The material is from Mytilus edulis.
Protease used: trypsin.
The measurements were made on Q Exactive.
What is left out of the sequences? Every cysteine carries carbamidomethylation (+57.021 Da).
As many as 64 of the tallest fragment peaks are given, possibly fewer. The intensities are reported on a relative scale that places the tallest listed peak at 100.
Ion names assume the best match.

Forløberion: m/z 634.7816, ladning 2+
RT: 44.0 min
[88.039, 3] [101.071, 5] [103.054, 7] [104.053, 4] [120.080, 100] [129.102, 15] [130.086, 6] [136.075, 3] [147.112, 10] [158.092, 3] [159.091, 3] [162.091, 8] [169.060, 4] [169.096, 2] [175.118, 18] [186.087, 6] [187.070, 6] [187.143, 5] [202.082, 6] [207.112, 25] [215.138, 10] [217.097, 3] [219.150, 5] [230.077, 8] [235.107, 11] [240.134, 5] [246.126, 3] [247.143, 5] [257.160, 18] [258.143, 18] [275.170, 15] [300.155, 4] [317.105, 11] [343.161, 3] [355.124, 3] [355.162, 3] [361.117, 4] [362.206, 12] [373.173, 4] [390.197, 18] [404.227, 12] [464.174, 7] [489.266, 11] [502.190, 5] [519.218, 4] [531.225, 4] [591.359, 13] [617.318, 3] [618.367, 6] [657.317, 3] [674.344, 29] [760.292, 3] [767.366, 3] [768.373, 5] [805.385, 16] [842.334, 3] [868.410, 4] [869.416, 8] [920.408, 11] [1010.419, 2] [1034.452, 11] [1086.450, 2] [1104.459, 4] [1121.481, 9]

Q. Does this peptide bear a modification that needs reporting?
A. None to report.

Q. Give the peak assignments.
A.
* 147.112 = y1
* 275.170 = y2
* 390.197 = y3
* 489.266 = y4
* 617.318 = y5
* 674.344 = y6
* 805.385 = y7
* 920.408 = y8
* 1034.452 = y9
* 1121.481 = y10
* 235.107 = b2
* 464.174 = b4
* 129.102 = y1-18
* 130.086 = y1-17
* 257.160 = y2-18
* 258.143 = y2-17
* 373.173 = y3-17
* 300.155 = y5-18^2
* 657.317 = y6-17
* 217.097 = b2-18
* 207.112 = a2
* 158.092 = internal-GQ-28
* 186.087 = internal-GQ
* 202.082 = internal-SN
* 230.077 = internal-ND
* 317.105 = internal-SND
* 343.161 = internal-QVD
* 361.117 = internal-NDM
* 88.039 = Imm-D
* 101.071 = Imm-Q
* 104.053 = Imm-M
* 120.080 = Imm-F

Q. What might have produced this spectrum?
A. FSNDMGQVDQK (99%)